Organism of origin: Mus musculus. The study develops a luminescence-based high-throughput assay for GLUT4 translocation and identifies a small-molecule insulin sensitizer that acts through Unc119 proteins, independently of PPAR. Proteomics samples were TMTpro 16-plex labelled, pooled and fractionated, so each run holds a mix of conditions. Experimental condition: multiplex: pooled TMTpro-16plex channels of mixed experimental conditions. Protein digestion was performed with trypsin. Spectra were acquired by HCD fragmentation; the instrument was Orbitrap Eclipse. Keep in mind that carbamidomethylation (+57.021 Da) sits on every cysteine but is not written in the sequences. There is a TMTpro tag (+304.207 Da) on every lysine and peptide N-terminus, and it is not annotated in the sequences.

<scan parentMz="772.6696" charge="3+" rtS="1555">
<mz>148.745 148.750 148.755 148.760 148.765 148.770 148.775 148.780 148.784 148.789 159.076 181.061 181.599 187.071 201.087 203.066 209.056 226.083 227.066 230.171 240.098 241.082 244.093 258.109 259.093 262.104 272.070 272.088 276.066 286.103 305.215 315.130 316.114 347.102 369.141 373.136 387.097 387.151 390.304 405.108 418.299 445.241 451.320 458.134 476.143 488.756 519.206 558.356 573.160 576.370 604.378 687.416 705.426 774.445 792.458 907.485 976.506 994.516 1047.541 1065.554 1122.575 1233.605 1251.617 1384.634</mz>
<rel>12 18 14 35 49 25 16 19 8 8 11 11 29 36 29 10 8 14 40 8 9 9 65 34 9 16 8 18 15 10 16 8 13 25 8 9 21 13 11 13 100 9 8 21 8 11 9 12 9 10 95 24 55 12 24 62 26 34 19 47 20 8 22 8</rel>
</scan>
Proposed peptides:
- LWTSDSAGEECDAAEGAEN (confident)
Formula: C88[13C]7H143N23[15N]2O40S
Calculated mass: 2314.9820 Da
Precursor error: +2.1 ppm
Matched intensity: 68%
Bonds covered: 11 of 18
Species: Mus musculus
Termini: one end was not made by the enzyme
Stretches of unproven order: E10-A14, E15-A17, E18-N19
Matched peaks: {"int. SA": 159.08, "int. GE": 187.07, "int. AE": 201.09, "int. SD": 203.07, "int. AGE-H2O": 240.10, "int. EE-H2O": 241.08, "y2-H2O": 244.09, "int. AGE": 258.11, "int. EE": 259.09, "y2": 262.10, "int. CD": 276.07, "cleaved tag": 305.22, "y3-H2O": 315.13, "y3-NH3": 316.11, "int. CDA": 347.10, "y4-NH3": 373.14, "int. ECD-H2O": 387.10, "int. AGEE": 387.15, "a1": 390.30, "int. ECD": 405.11, "b1": 418.30, "int. GEEC": 476.14, "y5": 519.21, "b2": 604.38, "b3-H2O": 687.42, "b3": 705.43, "b4-H2O": 774.45, "b4": 792.46, "b5": 907.49, "b6-H2O": 976.51, "b6": 994.52, "b7-H2O": 1047.54, "b7": 1065.55, "b8": 1122.58, "b9-H2O": 1233.61, "b9": 1251.62}